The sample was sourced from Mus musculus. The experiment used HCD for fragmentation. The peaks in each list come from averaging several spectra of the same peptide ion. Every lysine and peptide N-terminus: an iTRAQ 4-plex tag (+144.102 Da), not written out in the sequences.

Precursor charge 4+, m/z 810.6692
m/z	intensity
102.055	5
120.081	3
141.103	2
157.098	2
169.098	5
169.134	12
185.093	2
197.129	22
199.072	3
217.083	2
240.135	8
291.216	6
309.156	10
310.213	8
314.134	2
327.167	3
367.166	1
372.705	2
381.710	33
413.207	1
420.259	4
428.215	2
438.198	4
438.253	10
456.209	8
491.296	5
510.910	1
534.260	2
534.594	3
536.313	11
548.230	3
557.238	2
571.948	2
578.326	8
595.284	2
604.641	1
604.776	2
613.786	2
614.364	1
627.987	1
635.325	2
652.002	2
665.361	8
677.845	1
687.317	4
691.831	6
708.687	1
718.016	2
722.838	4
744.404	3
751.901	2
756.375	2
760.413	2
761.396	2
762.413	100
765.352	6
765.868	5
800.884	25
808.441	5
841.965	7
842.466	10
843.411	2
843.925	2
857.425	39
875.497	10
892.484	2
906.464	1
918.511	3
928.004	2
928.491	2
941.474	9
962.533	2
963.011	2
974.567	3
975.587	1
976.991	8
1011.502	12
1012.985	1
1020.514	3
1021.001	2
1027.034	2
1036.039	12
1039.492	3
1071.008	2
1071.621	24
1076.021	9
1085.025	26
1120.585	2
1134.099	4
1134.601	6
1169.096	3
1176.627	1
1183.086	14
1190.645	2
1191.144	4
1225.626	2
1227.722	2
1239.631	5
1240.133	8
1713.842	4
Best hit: RRGSGS[Phospho]VDETLFALPAASEPVIPSSAEK - 50%; else RRGS[Phospho]GSVDETLFALPAASEPVIPSSAEK - 25%; else RRGSGSVDET[Phospho]LFALPAASEPVIPSSAEK - 25%
Positional isomers that this scan does not fully resolve.
Ions assigned for the first candidate: 102.055 [immonium E]; 120.081 [immonium F]; 141.103 [PA-CO internal]; 157.098 [PS-CO internal]; 169.098 [PA internal]; 169.134 [PV-CO internal]; 185.093 [PS internal]; 197.129 [PV internal]; 199.072 [SE-H2O internal]; 217.083 [SE internal]; 240.135 [PAA internal]; 291.216 [y1]; 310.213 [PVI internal]; 314.134 [SEP internal]; 327.167 [PAAS internal]; 372.705 [y6-H2O++]; 381.710 [y6++]; 413.207 [SEPV internal]; 420.259 [y2]; 438.253 [y7++]; 456.209 [PAASE internal]; 491.296 [y3]; 534.260 [b13+++]; 534.594 [b13+++ 13C]; 536.313 [y9++]; 571.948 [b14+++]; 578.326 [y4]; 627.987 [b16+++]; 665.361 [y5]; 691.831 [b11++]; 744.404 [y6-H2O]; 751.901 [b13-H3PO4++]; 762.413 [y6]; 800.884 [b13++]; 808.441 [b14-H3PO4++]; 857.425 [b14++]; 875.497 [y7]; 892.484 [b16-H3PO4++]; 928.004 [b17-H3PO4++]; 928.491 [b17-H3PO4++ 13C]; 941.474 [b16++]; 974.567 [y8]; 976.991 [b17++]; 1011.502 [b18-H2O++]; 1020.514 [b18++]; 1021.001 [b18++ 13C]; 1036.039 [b19-H3PO4++]; 1039.492 [b8]; 1071.621 [y9]; 1076.021 [b19-H2O++]; 1085.025 [b19++]; 1134.099 [b21-H3PO4++]; 1134.601 [b21-H3PO4++ 13C]; 1183.086 [b21++]; 1190.645 [b22-H3PO4++]; 1191.144 [b22-H3PO4++ 13C]; 1239.631 [b22++]; 1240.133 [b22++ 13C]; 1713.842 [b14]